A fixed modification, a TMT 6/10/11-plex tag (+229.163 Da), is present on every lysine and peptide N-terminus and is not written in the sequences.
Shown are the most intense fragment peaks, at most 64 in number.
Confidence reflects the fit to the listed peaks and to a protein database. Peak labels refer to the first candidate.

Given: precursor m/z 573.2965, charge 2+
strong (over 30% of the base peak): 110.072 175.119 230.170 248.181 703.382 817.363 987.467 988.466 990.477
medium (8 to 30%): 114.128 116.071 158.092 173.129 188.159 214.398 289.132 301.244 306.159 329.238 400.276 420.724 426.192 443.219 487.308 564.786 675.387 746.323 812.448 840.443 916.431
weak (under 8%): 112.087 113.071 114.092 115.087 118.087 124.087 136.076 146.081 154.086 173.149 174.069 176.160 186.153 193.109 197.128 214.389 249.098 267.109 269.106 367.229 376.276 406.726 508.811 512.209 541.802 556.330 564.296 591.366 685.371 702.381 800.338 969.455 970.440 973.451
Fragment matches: 175.119 [y_1], 306.159 [y_2], 443.219 [y_3], 746.323 [y_6], 817.363 [y_7], 329.238 [b_1], 400.276 [b_2], 487.308 [b_3], 703.382 [b_5], 840.443 [b_6], 420.724 [b_6^2+], 158.092 [y_1-NH3], 289.132 [y_2-NH3], 426.192 [y_3-NH3], 800.338 [y_7-NH3], 556.330 [b_4-H2O], 685.371 [b_5-H2O], 301.244 [a_1], 675.387 [a_5], 812.448 [a_6], 564.296 [p-H2O^2+], 564.786 [p-NH3^2+], 249.098 [internal-EH-H2O], 267.109 [internal-EH], 269.106 [internal-HM], 110.072 [immonium H], 112.087 [immonium R-NH3], 230.170 [whole tag]
What it could be:
1) VASSEHMR [0.99]
Modified residues: only the fixed ones
Share of listed intensity explained: 63%
Backbone bonds with an ion: 6 of 7
Protein match: Myomesin 2 (MYOM2, F7AS17)
Residues: 1297-1304
Precursor neutral mass: 1144.578 Da
Order taken from the database: S4-E5

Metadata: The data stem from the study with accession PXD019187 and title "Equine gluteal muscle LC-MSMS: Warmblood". Species sampled: Equus caballus. Experimental condition: strain: Warmblood; material: gluteus medius muscle; mixed groups: myofibrillar myopathy and control horses in one TMT10 set; extract: RIPA buffer protein extract, tryptic peptides. The protease used was trypsin. The measurements were made on Q Exactive HF.